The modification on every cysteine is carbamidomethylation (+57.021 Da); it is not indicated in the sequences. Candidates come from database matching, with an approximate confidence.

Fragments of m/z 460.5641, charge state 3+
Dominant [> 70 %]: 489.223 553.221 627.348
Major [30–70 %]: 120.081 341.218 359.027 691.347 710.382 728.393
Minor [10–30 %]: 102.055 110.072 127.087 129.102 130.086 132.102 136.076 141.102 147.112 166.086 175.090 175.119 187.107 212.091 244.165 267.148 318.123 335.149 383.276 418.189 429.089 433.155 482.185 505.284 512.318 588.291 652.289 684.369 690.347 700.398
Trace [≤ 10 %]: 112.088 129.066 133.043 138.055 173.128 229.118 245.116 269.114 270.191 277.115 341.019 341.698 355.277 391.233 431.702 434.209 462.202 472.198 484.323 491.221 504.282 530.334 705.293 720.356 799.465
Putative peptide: RLIEDTVAM(+15.99)CR - confident
Mods: oxidation on M9
Chemical formula: C55H98N18O19S2
Calculated monoisotopic mass: 1378.6697 Da
Share of listed intensity explained: 51%
Annotated peaks:
* 175.119 = y1
* 335.149 = y2
* 482.185 = y3
* 553.221 = y4
* 277.115 = y4²⁺
* 652.289 = y5
* 270.191 = b2
* 383.276 = b3
* 512.318 = b4
* 627.348 = b5
* 728.393 = b6
* 318.123 = y2-NH3
* 418.189 = y3-CH4SO
* 489.223 = y4-CH4SO
* 245.116 = y4-CH4SO²⁺
* 588.291 = y5-CH4SO
* 127.087 = b2-NH3²⁺
* 710.382 = b6-H2O
* 355.277 = a3
* 484.323 = a4
* 700.398 = a6
* 102.055 = Imm-E
* 112.088 = Imm-R-NH3
* 133.043 = Imm-C(cam)

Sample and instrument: Enzyme used for proteolysis: trypsin. Acquisition: HCD on Q Exactive HF.